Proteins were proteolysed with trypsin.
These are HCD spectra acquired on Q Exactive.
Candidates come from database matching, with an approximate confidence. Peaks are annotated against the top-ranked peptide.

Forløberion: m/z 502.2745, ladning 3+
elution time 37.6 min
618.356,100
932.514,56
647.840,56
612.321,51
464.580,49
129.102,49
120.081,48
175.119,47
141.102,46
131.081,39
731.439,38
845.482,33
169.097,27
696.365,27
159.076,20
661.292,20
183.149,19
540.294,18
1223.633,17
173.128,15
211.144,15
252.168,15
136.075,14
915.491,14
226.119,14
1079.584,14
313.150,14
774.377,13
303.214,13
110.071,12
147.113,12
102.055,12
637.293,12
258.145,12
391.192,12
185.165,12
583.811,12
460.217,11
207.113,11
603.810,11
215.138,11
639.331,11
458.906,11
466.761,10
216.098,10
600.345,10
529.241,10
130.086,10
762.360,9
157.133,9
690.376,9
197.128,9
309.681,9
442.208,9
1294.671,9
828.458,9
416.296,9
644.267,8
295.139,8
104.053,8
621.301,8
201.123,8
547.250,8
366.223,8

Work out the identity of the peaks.
175.119 is y1; 303.214 is y2; 416.296 is y3; 252.168 is y4 2+; 618.356 is y5; 309.681 is y5 2+; 731.439 is y6; 366.223 is y6 2+; 845.482 is y7; 932.514 is y8; 466.761 is y8 2+; 1079.584 is y9; 540.294 is y9 2+; 583.811 is y10 2+; 1223.633 is y11; 612.321 is y11 2+; 1294.671 is y12; 647.840 is y12 2+; 696.365 is y13 2+; 464.580 is y13 3+; 211.144 is b2; 774.377 is b8; 600.345 is y5-H2O; 828.458 is y7-NH3; 915.491 is y8-NH3; 603.810 is y11-NH3 2+; 639.331 is y12-NH3 2+; 183.149 is a2; 141.102 is int PA-CO; 169.097 is int PA; 173.128 is int SL-CO; 201.123 is int SL; 216.098 is int AGS; 226.119 is int PAG; 313.150 is int PAGS; 460.217 is int PAGSF; 547.250 is int PAGSFS; 120.081 is immonium F

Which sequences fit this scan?
IPAGSFSNLDSLKR
Probability: 99%